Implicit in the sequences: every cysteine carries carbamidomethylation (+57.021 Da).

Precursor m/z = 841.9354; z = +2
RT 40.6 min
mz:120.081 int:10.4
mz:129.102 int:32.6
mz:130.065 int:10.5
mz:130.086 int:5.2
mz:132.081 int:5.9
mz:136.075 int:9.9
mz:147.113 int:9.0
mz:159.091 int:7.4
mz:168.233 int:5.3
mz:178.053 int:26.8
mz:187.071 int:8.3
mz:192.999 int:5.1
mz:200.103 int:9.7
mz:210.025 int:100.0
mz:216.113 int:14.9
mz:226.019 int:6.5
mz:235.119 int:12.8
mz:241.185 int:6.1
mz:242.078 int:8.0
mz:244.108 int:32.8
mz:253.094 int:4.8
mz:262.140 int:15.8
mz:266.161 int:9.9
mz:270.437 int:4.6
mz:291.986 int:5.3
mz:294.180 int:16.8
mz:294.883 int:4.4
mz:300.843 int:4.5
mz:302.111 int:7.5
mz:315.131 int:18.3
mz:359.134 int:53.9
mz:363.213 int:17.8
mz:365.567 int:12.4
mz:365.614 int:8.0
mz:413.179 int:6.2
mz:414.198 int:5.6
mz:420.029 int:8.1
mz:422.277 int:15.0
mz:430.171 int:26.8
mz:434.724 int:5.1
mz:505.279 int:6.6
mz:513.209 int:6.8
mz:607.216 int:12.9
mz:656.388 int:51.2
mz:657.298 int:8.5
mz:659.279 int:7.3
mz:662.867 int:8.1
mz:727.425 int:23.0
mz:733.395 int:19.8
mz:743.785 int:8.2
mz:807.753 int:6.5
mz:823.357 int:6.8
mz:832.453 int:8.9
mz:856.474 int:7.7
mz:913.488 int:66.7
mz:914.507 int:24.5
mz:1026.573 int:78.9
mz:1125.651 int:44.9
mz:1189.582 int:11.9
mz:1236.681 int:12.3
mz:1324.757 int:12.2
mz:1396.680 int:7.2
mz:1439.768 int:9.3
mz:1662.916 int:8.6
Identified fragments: y1 +K 147.113, y2 +F 294.180, y3 +K 422.277, y5 +PH 656.388, y6 +A 727.425, y7 +E 856.474, y8 +G 913.488, y9 +L 1026.573, y10 +V 1125.651, y12^2 +AQ 662.867, y13 +D 1439.768, b2 +GW 244.108, b3 +D 359.134, b4 +A 430.171, b6 +QV 657.298, y1-18 129.102, y1-17 130.086, y9-17^2 505.279, y11-17 1236.681, a2 216.113, DA internal 187.071, AQ internal 200.103, PH internal 235.119, HK internal 266.161, WD internal 302.111, DAQ internal 315.131, PHK internal 363.213, DAQV internal 414.198, F immonium 120.081, W immonium 159.091
Shortlist:
1) GWDAQVLGEAPHKFK: very high
Formula: C78H115N21O21
Error: -0.8 ppm
Cleavages seen: 12 of 14
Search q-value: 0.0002

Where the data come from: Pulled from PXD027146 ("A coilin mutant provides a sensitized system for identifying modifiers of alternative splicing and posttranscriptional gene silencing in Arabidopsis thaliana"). The sample was obtained from Arabidopsis thaliana. Sample conditions: strain: Col-0; material: seedlings; time: 2 weeks old. The peptides come from proteins digested with trypsin. Instrument: Q Exactive (fragmentation by HCD).